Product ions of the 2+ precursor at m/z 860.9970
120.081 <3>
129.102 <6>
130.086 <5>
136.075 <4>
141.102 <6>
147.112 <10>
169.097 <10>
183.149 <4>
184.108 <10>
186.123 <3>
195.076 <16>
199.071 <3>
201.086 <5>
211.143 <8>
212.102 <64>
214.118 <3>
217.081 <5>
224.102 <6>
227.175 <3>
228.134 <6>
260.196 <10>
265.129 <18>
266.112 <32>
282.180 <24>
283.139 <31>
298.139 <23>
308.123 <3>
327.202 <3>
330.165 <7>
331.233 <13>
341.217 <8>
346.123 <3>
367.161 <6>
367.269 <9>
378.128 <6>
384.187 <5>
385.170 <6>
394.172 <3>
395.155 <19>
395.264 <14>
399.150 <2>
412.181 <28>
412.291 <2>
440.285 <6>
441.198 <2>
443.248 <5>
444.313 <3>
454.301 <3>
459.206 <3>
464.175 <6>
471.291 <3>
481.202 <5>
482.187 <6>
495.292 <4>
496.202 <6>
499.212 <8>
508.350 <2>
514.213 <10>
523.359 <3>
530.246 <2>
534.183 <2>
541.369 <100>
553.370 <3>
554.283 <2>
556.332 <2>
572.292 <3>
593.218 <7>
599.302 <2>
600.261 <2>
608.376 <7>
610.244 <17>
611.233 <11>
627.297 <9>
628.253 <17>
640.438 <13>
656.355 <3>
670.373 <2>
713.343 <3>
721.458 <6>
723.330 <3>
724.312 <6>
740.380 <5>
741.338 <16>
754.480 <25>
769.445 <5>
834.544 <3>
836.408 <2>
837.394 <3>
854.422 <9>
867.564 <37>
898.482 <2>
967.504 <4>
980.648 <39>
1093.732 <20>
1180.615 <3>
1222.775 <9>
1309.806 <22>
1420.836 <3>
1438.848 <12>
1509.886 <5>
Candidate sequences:
1) NPAESEIIINVPLAIK (secure, 99%)
Molecular formula: C78H133N19O24
Monoisotopic mass: 1719.9771 Da
Matched intensity: 87%
Cleavages seen: 14 of 15
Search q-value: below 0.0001
Precursor neutral mass: 1719.979 Da
Identified fragments: 147.112 (y1), 260.196 (y2), 331.233 (y3), 444.313 (y4), 541.369 (y5), 640.438 (y6), 754.480 (y7), 867.564 (y8), 980.648 (y9), 1093.732 (y10), 1222.775 (y11), 1309.806 (y12), 1438.848 (y13), 1509.886 (y14), 212.102 (b2), 283.139 (b3), 412.181 (b4), 499.212 (b5), 628.253 (b6), 741.338 (b7), 854.422 (b8), 967.504 (b9), 1180.615 (b11), 129.102 (y1-18), 130.086 (y1-17), 1420.836 (y13-18), 195.076 (b2-17), 265.129 (b3-18), 266.112 (b3-17), 394.172 (b4-18), 395.155 (b4-17), 481.202 (b5-18), 482.187 (b5-17), 610.244 (b6-18), 611.233 (b6-17), 723.330 (b7-18), 724.312 (b7-17), 836.408 (b8-18), 837.394 (b8-17), 184.108 (a2), 384.187 (a4), 600.261 (a6), 713.343 (a7), 141.102 (int PA-28), 169.097 (int PA), 183.149 (int PL-28), 186.123 (int NV-28), 199.071 (int ES-18), 201.086 (int AE), 211.143 (int PL), 214.118 (int NV), 217.081 (int ES), 227.175 (int II), 228.134 (int IN), 282.180 (int PLA), 298.139 (int PAE), 327.202 (int INV), 330.165 (int SEI), 341.217 (int IIN), 346.123 (int ESE), 385.170 (int PAES), 395.264 (int PLAI), 440.285 (int IINV), 443.248 (int SEII), 454.301 (int IIIN), 459.206 (int ESEI), 514.213 (int PAESE), 627.297 (int PAESEI)

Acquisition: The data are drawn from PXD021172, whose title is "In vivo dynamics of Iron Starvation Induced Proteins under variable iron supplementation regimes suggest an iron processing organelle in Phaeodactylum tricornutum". Sample species: Phaeodactylum tricornutum. Experimental condition: material: cells. The protease here was trypsin. Analysis was carried out on Q Exactive Plus.